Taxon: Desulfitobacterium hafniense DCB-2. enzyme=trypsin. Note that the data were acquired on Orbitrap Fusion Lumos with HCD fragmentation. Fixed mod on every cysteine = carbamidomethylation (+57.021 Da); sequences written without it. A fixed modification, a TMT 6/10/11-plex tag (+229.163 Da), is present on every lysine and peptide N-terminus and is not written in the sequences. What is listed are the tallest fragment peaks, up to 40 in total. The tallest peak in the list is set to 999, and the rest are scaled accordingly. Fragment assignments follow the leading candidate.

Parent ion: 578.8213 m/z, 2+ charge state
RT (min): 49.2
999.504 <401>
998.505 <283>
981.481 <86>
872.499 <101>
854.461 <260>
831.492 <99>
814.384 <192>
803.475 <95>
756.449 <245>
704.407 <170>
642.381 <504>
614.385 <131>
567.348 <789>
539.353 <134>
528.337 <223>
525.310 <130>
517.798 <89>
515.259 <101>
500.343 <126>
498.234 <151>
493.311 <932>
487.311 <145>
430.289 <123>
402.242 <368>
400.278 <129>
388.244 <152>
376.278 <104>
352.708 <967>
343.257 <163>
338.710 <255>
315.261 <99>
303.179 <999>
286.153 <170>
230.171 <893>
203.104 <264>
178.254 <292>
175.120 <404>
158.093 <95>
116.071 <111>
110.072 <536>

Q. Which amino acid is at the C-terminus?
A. Arginine, written R.

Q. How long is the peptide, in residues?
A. Residues: 8.

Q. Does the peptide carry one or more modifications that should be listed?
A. Yes, report deamidation on N6.

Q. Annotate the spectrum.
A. 175.120: y_1, 303.179: y_2, 515.259: y_4, 814.384: y_7, 343.257: b_1, 400.278: b_2, 528.337: b_3, 642.381: b_4, 854.461: b_6, 158.093: y_1-NH3, 286.153: y_2-NH3, 498.234: y_4-NH3, 315.261: a_1, 500.343: a_3, 614.385: a_4, 230.171: intact tag

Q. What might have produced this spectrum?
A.
- LGQNPN[Deamidated]QR 0.98

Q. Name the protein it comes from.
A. DUF4317 family protein (Dhaf_2494, B8FUA8), residues 82 to 89.

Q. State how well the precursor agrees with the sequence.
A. Calculated m/z: 578.8172; error: +7.0 ppm.

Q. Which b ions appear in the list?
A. b1, b2, b3, b4 and b6.